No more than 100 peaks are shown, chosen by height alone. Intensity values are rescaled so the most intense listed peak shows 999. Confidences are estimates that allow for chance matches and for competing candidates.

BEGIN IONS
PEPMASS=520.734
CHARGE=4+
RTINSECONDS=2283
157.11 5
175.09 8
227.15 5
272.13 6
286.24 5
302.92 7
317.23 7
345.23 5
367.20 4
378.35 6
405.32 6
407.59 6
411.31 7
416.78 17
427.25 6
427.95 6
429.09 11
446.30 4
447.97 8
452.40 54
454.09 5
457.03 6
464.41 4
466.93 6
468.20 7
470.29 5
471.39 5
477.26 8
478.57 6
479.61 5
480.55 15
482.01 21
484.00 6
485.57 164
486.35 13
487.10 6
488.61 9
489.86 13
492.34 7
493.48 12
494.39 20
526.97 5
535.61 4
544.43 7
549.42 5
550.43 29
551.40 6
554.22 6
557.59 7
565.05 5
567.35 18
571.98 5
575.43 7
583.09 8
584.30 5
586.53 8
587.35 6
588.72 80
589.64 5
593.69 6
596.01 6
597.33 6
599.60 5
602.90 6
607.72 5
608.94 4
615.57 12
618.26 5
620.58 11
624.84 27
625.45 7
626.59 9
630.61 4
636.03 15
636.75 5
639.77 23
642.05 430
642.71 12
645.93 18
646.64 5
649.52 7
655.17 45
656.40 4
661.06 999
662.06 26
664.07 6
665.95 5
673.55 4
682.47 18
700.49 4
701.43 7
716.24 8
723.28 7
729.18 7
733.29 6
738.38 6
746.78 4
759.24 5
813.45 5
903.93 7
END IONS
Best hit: VGC[+57.0215]DREDS[+27.9949]TEAVEC[+57.0215]LRR 45%; [+27.9949]-VGC[+57.0215]DREDSTEAVEC[+57.0215]LRR 30%; VGC[+57.0215]DREDST[+27.9949]EAVEC[+57.0215]LRR 10%
Too few site-determining ions to place the modification firmly.
Peaks accounted for (top candidate):
y7^2	452.40
y13^3	550.43
y14^3	588.72
y15^3	642.05
y16^3	661.06

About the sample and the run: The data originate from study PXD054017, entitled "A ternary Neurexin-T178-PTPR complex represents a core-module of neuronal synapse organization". Species in the dataset: Mus musculus and Rattus norvegicus. Conditions of this sample: material: brain membrane fraction; treatment: affinity purification with anti-GBRA1; method: Orbitrap Elite, CID top10. Protein cleavage by trypsin. Fragments were measured at unit resolution, so match them within 0.5 m/z.